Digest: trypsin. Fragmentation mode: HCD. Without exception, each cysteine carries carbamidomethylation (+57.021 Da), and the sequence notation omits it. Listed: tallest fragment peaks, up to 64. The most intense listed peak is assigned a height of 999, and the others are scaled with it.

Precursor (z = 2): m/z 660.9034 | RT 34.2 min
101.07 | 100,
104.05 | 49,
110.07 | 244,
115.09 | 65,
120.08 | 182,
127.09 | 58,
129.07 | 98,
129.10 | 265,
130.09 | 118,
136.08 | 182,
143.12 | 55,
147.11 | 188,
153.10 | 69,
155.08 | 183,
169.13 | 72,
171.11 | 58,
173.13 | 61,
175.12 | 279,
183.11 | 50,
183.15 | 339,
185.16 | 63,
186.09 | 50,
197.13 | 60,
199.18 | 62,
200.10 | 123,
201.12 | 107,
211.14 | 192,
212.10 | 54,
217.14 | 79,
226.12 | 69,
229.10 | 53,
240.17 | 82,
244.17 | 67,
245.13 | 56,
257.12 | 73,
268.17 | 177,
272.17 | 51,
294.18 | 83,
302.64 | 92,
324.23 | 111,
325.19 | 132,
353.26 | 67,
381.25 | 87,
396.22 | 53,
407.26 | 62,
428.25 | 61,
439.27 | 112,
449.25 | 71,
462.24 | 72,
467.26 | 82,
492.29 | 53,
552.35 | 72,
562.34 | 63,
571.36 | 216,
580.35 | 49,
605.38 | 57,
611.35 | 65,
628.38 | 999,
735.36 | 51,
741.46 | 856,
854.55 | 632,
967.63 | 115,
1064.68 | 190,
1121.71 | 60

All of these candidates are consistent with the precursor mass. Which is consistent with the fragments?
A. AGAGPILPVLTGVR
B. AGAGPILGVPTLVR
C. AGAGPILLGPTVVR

Answer: C
The matched b and y ions number 11 for A, 11 for B and 13 for C.

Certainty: 99%
Peak identities: 101.07 [a2]; 127.09 [internal GP-CO]; 129.07 [b2]; 143.12 [internal LG-CO]; 155.08 [internal GP]; 171.11 [internal LG]; 173.13 [internal TV-CO]; 175.12 [y1]; 183.11 [internal TV-H2O]; 183.15 [internal PI-CO]; 186.09 [internal GAG]; 200.10 [b3]; 201.12 [internal TV]; 211.14 [internal PI]; 226.12 [internal AGP]; 257.12 [b4]; 268.17 [internal GPI]; 324.23 [internal PIL]; 381.25 [internal GPIL]; 439.27 [a6]; 449.25 [b6-H2O]; 467.26 [b6]; 552.35 [y11-H2O++]; 562.34 [b7-H2O]; 571.36 [y5]; 580.35 [b7]; 611.35 [y6-NH3]; 628.38 [y6]; 741.46 [y7]; 854.55 [y8]; 967.63 [y9]; 1064.68 [y10]; 1121.71 [y11]